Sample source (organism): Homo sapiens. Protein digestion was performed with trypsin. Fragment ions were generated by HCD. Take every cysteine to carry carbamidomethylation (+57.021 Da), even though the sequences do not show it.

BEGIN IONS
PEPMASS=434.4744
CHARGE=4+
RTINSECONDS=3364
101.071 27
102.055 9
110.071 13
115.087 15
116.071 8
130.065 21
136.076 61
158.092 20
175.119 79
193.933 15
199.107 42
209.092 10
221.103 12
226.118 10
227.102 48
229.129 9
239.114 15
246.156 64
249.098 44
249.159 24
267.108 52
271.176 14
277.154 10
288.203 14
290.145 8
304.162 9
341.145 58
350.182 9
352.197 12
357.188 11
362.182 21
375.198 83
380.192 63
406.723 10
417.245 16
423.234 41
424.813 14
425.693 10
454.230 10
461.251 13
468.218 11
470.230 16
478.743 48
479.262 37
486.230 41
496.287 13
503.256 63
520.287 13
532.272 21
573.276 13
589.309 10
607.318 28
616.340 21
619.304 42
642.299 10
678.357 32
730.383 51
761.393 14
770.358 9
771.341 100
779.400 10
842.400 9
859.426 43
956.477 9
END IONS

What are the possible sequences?
EHLVQATPENLQEAR [99%]

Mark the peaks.
y1 at 175.119, y2 at 246.156, y3 at 375.198, y4 at 503.256, y5 at 616.340, y6 at 730.383, y7 at 859.426, y8 at 956.477, y8^2+ at 478.743, b2 at 267.108, b3 at 380.192, b4 at 479.262, b5 at 607.318, b5^2+ at 304.162, b6 at 678.357, b7 at 779.400, y1-NH3 at 158.092, y2-NH3 at 229.129, y3-H2O at 357.188, y4-NH3 at 486.230, y7-NH3 at 842.400, y8-NH3^2+ at 470.230, b2-H2O at 249.098, b3-H2O at 362.182, b4-H2O at 461.251, b5-H2O at 589.309, b7-H2O at 761.393, a1 at 102.055, a2 at 239.114, a3 at 352.197, int. TP at 199.107, int. PE-H2O at 209.092, int. PE at 227.102, int. PEN at 341.145, int. PENL at 454.230, Q immonium at 101.071, H immonium at 110.071

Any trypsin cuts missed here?
No.

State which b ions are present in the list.
b2, b3, b4, b5, b6 and b7.

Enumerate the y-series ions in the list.
y1, y2, y3, y4, y5, y6, y7 and y8.

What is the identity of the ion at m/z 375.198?
m/z 375.198 is assigned as y3, that is, the last 3 residues (EAR), charge 1+.